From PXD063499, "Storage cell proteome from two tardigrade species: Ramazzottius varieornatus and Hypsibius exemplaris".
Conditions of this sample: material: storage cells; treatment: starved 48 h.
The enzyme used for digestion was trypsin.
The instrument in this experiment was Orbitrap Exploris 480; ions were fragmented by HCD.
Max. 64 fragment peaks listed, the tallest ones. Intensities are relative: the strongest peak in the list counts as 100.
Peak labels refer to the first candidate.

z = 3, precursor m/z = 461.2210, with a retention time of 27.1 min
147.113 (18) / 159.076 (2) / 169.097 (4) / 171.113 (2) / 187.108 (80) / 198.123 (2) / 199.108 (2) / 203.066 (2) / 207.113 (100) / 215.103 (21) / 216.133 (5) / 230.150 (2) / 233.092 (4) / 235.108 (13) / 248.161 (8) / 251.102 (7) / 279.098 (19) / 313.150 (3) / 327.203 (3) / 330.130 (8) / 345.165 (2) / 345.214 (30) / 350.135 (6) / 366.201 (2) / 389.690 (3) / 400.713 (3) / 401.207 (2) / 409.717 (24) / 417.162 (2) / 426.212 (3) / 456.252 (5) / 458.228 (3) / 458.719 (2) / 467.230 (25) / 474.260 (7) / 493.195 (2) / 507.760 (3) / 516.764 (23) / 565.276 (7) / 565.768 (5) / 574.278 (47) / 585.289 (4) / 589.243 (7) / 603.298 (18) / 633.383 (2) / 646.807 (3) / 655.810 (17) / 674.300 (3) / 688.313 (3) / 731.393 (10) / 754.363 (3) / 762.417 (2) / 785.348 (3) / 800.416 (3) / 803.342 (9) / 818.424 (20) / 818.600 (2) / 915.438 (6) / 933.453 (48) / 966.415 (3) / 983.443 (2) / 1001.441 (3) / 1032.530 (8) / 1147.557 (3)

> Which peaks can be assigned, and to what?
y1 +K 147.113
y2 +T 248.161
y3 +P 345.214
y4 +E 474.260
y5 +E 603.298
y6 +K 731.393
y6²⁺ 366.201
y7 +S 818.424
y7²⁺ 409.717
y8 +D 933.453
y8²⁺ 467.230
y9 +V 1032.530
y9²⁺ 516.764
y10 +D 1147.557
y10²⁺ 574.278
y11²⁺ +Y 655.810
b2 +AY 235.108
b3 +D 350.135
y2-H2O 230.150
y3-H2O 327.203
y5-H2O 585.289
y7-H2O 800.416
y7-H2O²⁺ 400.713
y7-NH3²⁺ 401.207
y8-H2O 915.438
y8-H2O²⁺ 458.228
y8-NH3²⁺ 458.719
y9-H2O²⁺ 507.760
y10-H2O²⁺ 565.276
y10-NH3²⁺ 565.768
y11-H2O²⁺ 646.807
a2 207.113
int(PT-CO) 171.113
int(DV-CO) 187.108
int(SK-H2O) 198.123
int(PT) 199.108
int(DS) 203.066
int(DV) 215.103
int(SK) 216.133
int(YD-CO) 251.102
int(YD) 279.098
int(DVD) 330.130
int(DVDS) 417.162
int(YDVD) 493.195

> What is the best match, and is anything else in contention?
1. AYDVDSKEEPTK [very strong]

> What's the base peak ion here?
Peak m/z 207.113 -> a2: the first 2 residues (AY), charge 1+, minus CO.

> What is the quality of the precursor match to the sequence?
m/z (calc) = 461.2209; error = +0.2 ppm.